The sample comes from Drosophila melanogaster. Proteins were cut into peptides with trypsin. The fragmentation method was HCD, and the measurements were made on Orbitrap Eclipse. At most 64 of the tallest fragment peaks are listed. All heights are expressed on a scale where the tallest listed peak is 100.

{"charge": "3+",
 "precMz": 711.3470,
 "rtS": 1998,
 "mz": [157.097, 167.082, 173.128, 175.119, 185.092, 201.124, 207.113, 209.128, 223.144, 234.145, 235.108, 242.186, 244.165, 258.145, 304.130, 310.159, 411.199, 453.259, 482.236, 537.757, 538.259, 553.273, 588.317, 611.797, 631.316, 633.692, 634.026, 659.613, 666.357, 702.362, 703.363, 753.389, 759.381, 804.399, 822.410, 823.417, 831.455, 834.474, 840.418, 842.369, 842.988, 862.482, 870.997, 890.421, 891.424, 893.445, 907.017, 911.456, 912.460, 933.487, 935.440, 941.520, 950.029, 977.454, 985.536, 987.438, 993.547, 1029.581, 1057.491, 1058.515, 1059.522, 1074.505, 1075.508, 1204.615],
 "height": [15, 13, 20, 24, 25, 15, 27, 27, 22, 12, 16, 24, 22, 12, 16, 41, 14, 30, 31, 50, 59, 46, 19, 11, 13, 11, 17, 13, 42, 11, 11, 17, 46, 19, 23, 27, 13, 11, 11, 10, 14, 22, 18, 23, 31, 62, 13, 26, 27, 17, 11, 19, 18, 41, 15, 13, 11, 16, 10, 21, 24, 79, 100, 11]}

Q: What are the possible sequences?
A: SSVHAALSSAFPSMGNK[+226.0776]SK
Estimated probability: 0.90

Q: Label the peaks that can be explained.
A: 234.145 y2; 411.199 b4; 482.236 b5; 537.757 y8²⁺; 538.259 y8²⁺ 13C; 553.273 b6; 588.317 y3; 666.357 b7; 702.362 y4; 753.389 b8; 759.381 y5; 822.410 b9-H2O; 840.418 b9; 890.421 y6; 893.445 b10-H2O; 911.456 b10; 912.460 b10 13C; 977.454 y7; 1074.505 y8; 1075.508 y8 13C

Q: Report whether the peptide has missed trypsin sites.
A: None were missed.